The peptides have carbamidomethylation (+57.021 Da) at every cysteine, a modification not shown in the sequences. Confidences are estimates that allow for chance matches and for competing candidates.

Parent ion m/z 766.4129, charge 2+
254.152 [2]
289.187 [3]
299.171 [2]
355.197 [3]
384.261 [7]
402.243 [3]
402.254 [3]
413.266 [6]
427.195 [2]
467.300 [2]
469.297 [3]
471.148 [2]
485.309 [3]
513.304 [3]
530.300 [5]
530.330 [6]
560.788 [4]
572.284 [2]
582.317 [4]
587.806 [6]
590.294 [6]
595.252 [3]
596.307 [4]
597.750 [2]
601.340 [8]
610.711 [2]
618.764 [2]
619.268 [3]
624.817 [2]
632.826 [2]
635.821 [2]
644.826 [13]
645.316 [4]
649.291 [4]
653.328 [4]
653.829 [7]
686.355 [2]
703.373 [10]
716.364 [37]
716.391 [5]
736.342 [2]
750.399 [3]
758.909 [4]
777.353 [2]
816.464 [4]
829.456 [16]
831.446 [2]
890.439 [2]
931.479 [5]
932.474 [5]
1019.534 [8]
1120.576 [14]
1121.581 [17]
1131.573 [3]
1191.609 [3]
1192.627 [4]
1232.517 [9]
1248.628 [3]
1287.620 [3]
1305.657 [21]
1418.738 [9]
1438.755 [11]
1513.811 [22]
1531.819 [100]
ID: LLGGATW[Trp->Kynurenin]LDAQINR
Confidence: 90%
Formula: C67H110N20O21
Precursor error: -2.7 ppm
Explained intensity: 66%
Bonds covered: 11 of 13
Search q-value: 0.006
Organism: Caulobacter vibrioides
Residues whose order the peaks leave open: I12-R14
Interpreted peaks: 402.243 y3; 530.300 y4; 601.340 y5; 716.364 y6; 829.456 y7; 1019.534 y8; 1120.576 y9; 560.788 y9++; 1191.609 y10; 596.307 y10++; 1248.628 y11; 624.817 y11++; 1305.657 y12; 653.328 y12++; 1418.738 y13; 513.304 b6; 703.373 b7; 816.464 b8; 931.479 b9; 1287.620 y12-H2O; 644.826 y12-NH3++; 485.309 a6; 1531.819 precursor; 299.171 int(LGGA); 932.474 b9 13C; 1121.581 y9 13C

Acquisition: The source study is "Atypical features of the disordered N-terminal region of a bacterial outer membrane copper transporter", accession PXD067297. The sample is from Caulobacter vibrioides NA1000. The sample: strain: NA1000; medium: PYE. Digestion of the proteins employed trypsin. Run on timsTOF Pro.